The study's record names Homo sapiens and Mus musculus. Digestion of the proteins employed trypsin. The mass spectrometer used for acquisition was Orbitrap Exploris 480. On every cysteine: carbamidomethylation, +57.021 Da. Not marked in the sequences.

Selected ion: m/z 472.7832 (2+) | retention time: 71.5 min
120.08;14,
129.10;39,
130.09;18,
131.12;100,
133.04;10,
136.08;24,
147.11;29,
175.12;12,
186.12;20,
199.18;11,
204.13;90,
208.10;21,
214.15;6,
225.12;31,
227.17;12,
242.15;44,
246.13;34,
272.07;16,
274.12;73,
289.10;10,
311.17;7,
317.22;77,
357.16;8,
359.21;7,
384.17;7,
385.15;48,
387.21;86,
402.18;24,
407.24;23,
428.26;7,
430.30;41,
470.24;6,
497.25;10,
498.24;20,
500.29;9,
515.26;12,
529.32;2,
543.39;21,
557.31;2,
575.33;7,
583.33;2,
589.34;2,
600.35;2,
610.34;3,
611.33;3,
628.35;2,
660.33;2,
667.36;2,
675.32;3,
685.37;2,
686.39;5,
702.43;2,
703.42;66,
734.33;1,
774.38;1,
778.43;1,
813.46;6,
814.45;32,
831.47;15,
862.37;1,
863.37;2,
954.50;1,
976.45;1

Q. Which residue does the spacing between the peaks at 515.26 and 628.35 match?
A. The two peaks differ by 113.09; this matches leucine or isoleucine (L/I), residue mass 113.08.

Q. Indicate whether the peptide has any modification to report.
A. No modifications to list.

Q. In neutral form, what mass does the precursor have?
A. In daltons, 943.552, from (m/z − 1.00728) × 2.

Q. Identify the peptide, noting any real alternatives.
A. LQCLLLGK [confident, 99%]

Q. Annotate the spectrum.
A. 129.10 y1-18, 130.09 y1-17, 133.04 immonium C(cam), 147.11 y1, 186.12 y2-18, 199.18 internal LL-28, 204.13 y2, 214.15 a2, 225.12 b2-17, 227.17 internal LL, 242.15 b2, 246.13 internal CL-28, 274.12 internal CL, 289.10 internal QC, 317.22 y3, 384.17 b3-18, 385.15 b3-17, 387.21 internal CLL, 402.18 b3, 430.30 y4, 497.25 b4-18, 498.24 b4-17, 500.29 internal CLLL, 515.26 b4, 543.39 y5, 600.35 a5, 610.34 b5-18, 611.33 b5-17, 628.35 b5, 686.39 y6-17, 703.42 y6, 814.45 y7-17, 831.47 y7